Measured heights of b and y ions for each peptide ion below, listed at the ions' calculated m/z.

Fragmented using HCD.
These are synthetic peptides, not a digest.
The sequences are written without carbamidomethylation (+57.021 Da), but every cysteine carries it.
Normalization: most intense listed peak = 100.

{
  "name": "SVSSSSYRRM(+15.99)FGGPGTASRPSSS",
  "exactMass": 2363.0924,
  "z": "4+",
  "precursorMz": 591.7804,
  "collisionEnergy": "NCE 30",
  "Mz": [106.0499, 187.1077, 193.0819, 274.1397, 310.6536, 377.1667, 533.2678, 620.2998, 663.3183, 668.6499, 691.3369, 697.6606, 709.8277, 724.6799, 726.6713, 753.6906, 759.6941, 786.8648, 792.3846, 837.3887, 849.4061, 872.9072],
  "abundance": [6.0, 15.0, 2.0, 1.0, 2.0, 2.0, 2.0, 20.0, 4.0, 3.0, 9.0, 10.0, 5.0, 3.0, 100.0, 6.0, 3.0, 7.0, 1.0, 6.0, 2.0, 2.0],
  "assignment": ["y1", "b2", "y2", "b3", "y6(2+)", "y4", "y5", "y6", "b19(3+)", "y19(3+)", "y7", "y20(3+)", "b13(2+)", "b21(3+)", "y21(3+)", "b22(3+)", "y22(3+)", "b15(2+)", "y8", "b16(2+)", "y9", "b17(2+)"]
}

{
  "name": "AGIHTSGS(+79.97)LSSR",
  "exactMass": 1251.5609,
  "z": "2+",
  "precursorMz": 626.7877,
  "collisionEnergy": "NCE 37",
  "Mz": [129.0659, 175.1190, 262.1510, 349.1830, 379.2088, 462.2671, 480.2565, 506.2164, 567.2885, 773.3189, 874.3666, 1011.4255],
  "abundance": [9.0, 74.0, 23.0, 41.0, 100.0, 58.0, 30.0, 29.0, 9.0, 17.0, 35.0, 9.0],
  "assignment": ["b2", "y1", "y2", "y3", "b4", "y4", "b5", "y9(2+)", "b6", "y7", "y8", "y9"]
}

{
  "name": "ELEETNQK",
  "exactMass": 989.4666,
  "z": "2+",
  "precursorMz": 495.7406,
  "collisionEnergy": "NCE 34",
  "Mz": [147.1128, 243.1339, 275.1714, 389.2143, 490.2620, 619.3046, 748.3472],
  "abundance": [85.0, 41.0, 16.0, 44.0, 74.0, 47.0, 100.0],
  "assignment": ["y1", "b2", "y2", "y3", "y4", "y5", "y6"]
}

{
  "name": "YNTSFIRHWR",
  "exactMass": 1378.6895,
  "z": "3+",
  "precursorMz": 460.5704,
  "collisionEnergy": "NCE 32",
  "Mz": [175.1190, 278.1135, 327.6828, 361.1983, 384.2248, 457.7590, 498.2572, 501.2750, 551.7989, 608.8203],
  "abundance": [21.0, 9.0, 3.0, 5.0, 5.0, 15.0, 11.0, 25.0, 84.0, 100.0],
  "assignment": ["y1", "b2", "y4(2+)", "y2", "y5(2+)", "y6(2+)", "y3", "y7(2+)", "y8(2+)", "y9(2+)"]
}

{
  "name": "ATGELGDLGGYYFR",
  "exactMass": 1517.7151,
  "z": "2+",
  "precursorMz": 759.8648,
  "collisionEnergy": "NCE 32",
  "Mz": [173.0921, 175.1190, 230.1135, 322.1874, 359.1561, 472.2402, 485.2507, 529.2617, 580.7904, 644.2886, 648.3140, 705.3355, 757.3727, 762.3569, 875.4410, 990.4680, 1047.4894, 1160.5735, 1289.6161, 1346.6376],
  "abundance": [40.0, 24.0, 8.0, 15.0, 51.0, 6.0, 16.0, 2.0, 2.0, 5.0, 6.0, 19.0, 1.0, 79.0, 56.0, 24.0, 100.0, 40.0, 3.0, 13.0],
  "assignment": ["b2", "y1", "b3", "y2", "b4", "b5", "y3", "b6", "y10(2+)", "b7", "y4", "y5", "b8", "y6", "y7", "y8", "y9", "y10", "y11", "y12"]
}

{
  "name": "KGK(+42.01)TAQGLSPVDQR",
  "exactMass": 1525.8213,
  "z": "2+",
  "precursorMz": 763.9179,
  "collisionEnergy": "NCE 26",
  "Mz": [175.1190, 303.1775, 356.2292, 418.2045, 457.2769, 528.3140, 614.3256, 656.3726, 699.8704, 701.3577, 814.4418, 826.4781, 871.4632, 913.5101, 999.5218, 1070.5588, 1109.6313, 1171.6066, 1224.6583, 1352.7168, 1398.7335],
  "abundance": [2.0, 100.0, 8.0, 3.0, 3.0, 3.0, 16.0, 10.0, 12.0, 23.0, 3.0, 18.0, 28.0, 11.0, 14.0, 14.0, 4.0, 15.0, 84.0, 2.0, 13.0],
  "assignment": ["y1", "y2", "b3", "y3", "b4", "b5", "y5", "b6", "y13(2+)", "y6", "y7", "b8", "y8", "b9", "y9", "y10", "b11", "y11", "b12", "b13", "y13"]
}

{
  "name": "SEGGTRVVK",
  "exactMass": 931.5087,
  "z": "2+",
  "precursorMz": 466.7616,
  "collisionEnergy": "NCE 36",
  "Mz": [147.1128, 217.0819, 246.1812, 274.1034, 294.6404, 358.7243, 423.2456, 588.2736, 602.3984, 659.4199, 687.3420, 716.4413, 786.4105, 845.4839],
  "abundance": [20.0, 23.0, 4.0, 2.0, 2.0, 8.0, 5.0, 5.0, 3.0, 7.0, 9.0, 100.0, 6.0, 5.0],
  "assignment": ["y1", "b2", "y2", "b3", "b6(2+)", "y7(2+)", "y8(2+)", "b6", "y5", "y6", "b7", "y7", "b8", "y8"]
}

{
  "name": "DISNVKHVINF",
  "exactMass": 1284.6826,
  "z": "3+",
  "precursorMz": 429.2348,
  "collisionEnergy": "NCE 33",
  "Mz": [166.0863, 229.1183, 280.1292, 315.1739, 316.1503, 397.7114, 428.7556, 430.1932, 447.2456, 503.7876, 529.2931, 629.3406, 657.3566, 757.4355, 794.4155, 856.5040, 893.4839],
  "abundance": [100.0, 66.0, 28.0, 2.0, 4.0, 9.0, 8.0, 2.0, 39.0, 4.0, 10.0, 3.0, 2.0, 5.0, 5.0, 2.0, 16.0],
  "assignment": ["y1", "b2", "y2", "y5(2+)", "b3", "b7(2+)", "y7(2+)", "b4", "b8(2+)", "b9(2+)", "y9(2+)", "y5", "b6", "y6", "b7", "y7", "b8"]
}